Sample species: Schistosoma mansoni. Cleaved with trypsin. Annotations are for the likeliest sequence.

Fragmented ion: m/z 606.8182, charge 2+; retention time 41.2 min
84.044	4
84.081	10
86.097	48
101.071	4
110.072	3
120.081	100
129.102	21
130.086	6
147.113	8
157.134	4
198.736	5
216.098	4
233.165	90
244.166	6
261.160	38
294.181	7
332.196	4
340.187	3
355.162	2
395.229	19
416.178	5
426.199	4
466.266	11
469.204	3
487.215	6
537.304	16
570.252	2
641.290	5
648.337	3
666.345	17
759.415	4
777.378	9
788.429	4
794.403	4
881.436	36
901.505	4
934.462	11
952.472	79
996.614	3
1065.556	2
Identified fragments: 147.113: y1 +K, 294.181: y2 +F, 395.229: y3 +T, 466.266: y4 +A, 537.304: y5 +A, 666.345: y6 +E, 794.403: y7 +Q, 881.436: y8 +S, 952.472: y9 +A, 1065.556: y10 +L, 261.160: b2 +FL, 332.196: b3 +A, 129.102: y1-H2O, 130.086: y1-NH3, 648.337: y6-H2O, 777.378: y7-NH3, 934.462: y9-H2O, 233.165: a2, 216.098: SQ internal, 416.178: ASQE internal, 84.044: imm. E-H2O, 84.081: imm. K-NH3, 86.097: imm. L/I, 101.071: imm. Q, 120.081: imm. F
Candidate: FLASQEAATFK
Probability correct: 99%
Modifications: none; Formula: C56H85N13O17; Calculated monoisotopic mass: 1211.6186 Da; Intensity explained: 91%; Source protein: Lupus la ribonucleoprotein, putative (C4QIH2); Organism: Schistosoma mansoni; Neutral mass: 1211.622 Da; Order not shown by the fragments: none